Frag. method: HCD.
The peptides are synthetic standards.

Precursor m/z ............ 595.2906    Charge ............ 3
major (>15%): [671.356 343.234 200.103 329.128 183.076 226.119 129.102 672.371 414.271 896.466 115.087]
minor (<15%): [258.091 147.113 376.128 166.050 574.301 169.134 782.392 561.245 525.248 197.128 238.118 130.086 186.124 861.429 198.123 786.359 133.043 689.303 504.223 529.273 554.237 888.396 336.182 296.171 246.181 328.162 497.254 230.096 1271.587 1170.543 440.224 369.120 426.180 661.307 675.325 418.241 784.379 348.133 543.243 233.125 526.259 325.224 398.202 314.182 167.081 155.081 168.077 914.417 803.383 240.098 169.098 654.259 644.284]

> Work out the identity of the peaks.
* 147.113 = y1 +K
* 246.181 = y2 +V
* 343.234 = y3 +P
* 414.271 = y4 +A
* 574.301 = y5 +C(cam)
* 896.466 = y8 +PQP
* 1170.543 = y11 +GGC(cam)
* 1271.587 = y12 +T
* 200.103 = b2 +AQ
* 328.162 = b3 +Q
* 888.396 = b9
* 129.102 = y1-H2O
* 130.086 = y1-NH3
* 325.224 = y3-H2O
* 782.392 = y7-NH3
* 440.224 = y8-NH3(2+)
* 183.076 = b2-NH3
* 169.098 = int AP
* 169.134 = int PV-CO
* 186.124 = int GK
* 197.128 = int PV
* 198.123 = int PQ-CO
* 226.119 = int PQ
* 230.096 = int C(cam)P-CO
* 258.091 = int C(cam)P
* 314.182 = int QGK
* 329.128 = int PC(cam)A
* 376.128 = int TGGC(cam)
* 426.180 = int PC(cam)AP
* 525.248 = int PC(cam)APV
* 554.237 = int PQPC(cam)A
* 133.043 = immonium C(cam)

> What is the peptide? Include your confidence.
AQQGKTGGC(cam)PQPC(cam)APVK
Conf.: very high, 99%

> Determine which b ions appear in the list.
b2, b3 and b9.